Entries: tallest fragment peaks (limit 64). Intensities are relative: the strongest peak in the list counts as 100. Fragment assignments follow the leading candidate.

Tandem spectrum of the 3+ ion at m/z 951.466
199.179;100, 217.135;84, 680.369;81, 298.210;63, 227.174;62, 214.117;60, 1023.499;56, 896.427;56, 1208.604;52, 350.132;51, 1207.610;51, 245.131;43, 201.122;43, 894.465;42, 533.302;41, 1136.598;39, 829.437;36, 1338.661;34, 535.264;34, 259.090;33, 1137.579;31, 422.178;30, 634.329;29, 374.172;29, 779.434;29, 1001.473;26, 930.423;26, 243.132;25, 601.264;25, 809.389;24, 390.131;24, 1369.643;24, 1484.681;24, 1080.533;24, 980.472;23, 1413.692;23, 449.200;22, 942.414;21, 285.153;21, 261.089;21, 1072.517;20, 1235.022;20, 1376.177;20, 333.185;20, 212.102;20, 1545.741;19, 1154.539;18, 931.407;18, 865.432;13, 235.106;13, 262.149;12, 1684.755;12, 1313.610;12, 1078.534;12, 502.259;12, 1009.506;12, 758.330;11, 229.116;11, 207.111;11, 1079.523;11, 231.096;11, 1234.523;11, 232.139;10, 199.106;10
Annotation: y7 at 809.389 | y8 at 896.427 | y9 at 1009.506 | y13 at 1369.643 | y14 at 1484.681 | y16 at 1684.755 | y24++ at 1313.610 | b2 at 227.174 | b3 at 298.210 | y2-NH3 at 201.122 | a2 at 199.179
Suggested sequence: LIALYDDNHISIDGSTDISFTEDVAK
How sure: 90%
Formula: C125H194N30O46
Theoretical neutral mass: 2851.3763 Da
Intensity explained: 23%
Bonds covered: 8 of 25
Observed mass: 2851.376 Da

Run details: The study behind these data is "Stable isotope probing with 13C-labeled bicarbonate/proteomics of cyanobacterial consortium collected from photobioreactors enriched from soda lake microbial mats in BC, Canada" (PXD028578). Recorded for this sample: organism: cyanobacterial consortium (Candidatus Phormidium alkaliphilum with heterotrophic bacteria); material: cell pellet; treatment: 13C-bicarbonate (2% 13C); setting: stirred photobioreactor, 16:8 h light:dark. The digestion used trypsin. Fragment spectra were generated by HCD and measured on Q Exactive.